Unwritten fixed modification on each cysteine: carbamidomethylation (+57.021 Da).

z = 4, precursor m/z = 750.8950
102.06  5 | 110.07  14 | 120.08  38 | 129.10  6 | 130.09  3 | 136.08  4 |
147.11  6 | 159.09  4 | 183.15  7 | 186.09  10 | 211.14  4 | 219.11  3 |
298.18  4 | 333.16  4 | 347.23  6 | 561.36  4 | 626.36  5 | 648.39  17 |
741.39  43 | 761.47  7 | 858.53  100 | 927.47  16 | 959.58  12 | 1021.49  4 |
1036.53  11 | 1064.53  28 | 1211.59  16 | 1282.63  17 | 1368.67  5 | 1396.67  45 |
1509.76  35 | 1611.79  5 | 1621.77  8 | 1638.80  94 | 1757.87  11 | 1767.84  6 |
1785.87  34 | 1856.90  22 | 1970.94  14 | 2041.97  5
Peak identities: {"102.06": "immonium E", "110.07": "immonium H", "120.08": "immonium F", "129.10": "y1-18", "130.09": "y1-17", "147.11": "y1", "159.09": "immonium W", "183.15": "internal PL-28", "186.09": "internal AN", "211.14": "internal PL", "219.11": "internal FA", "298.18": "internal PLS", "333.16": "internal FAN", "347.23": "y3", "561.36": "y5", "626.36": "b5", "648.39": "y6", "741.39": "b6", "761.47": "y7", "858.53": "y8", "927.47": "b7", "959.58": "y9", "1021.49": "b17^2+", "1036.53": "a8", "1064.53": "b8", "1211.59": "b9", "1282.63": "b10", "1368.67": "a11", "1396.67": "b11", "1509.76": "b12", "1621.77": "b13-17", "1638.80": "b13", "1757.87": "a14", "1785.87": "b14", "1856.90": "b15", "1970.94": "b16", "2041.97": "b17"}
Proposed peptides:
1. DRQILDWHFANLEFANATPLSTLSLK, probability 99%
Modified residues: none
Calculated mass: 2999.5505 Da
Backbone bonds with an ion: 19 of 25
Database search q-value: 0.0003
From protein: Lysine-specific histone demethylase 1A (KDM1A, O60341)
Position in protein: 525-550
Observed mass: 2999.551 Da
Order not fixed by the main ion series: D1-L5, T22-L23, S24-L25

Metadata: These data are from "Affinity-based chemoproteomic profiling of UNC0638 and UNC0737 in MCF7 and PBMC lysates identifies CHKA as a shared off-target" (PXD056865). Sample origin: Homo sapiens. Lysates competed with 20 µM compound or DMSO, enriched on UNC0965 streptavidin beads, eluted, reduced, alkylated, precipitated, trypsin digested, SPE desalted; nano-UPLC EASY-spray C18, 60 min gradient, Q Exactive DDA top15 HCD, label-free quantification. Conditions of this sample: strain: MCF7; material: whole cell lysate; extract: affinity pull-down on immobilised UNC0965 (biotinylated UNC0638). Digestion was done with trypsin. Measured on Q Exactive. These are deconvoluted peaks, so an ion of higher charge, the precursor included, can appear at its 1+ m/z.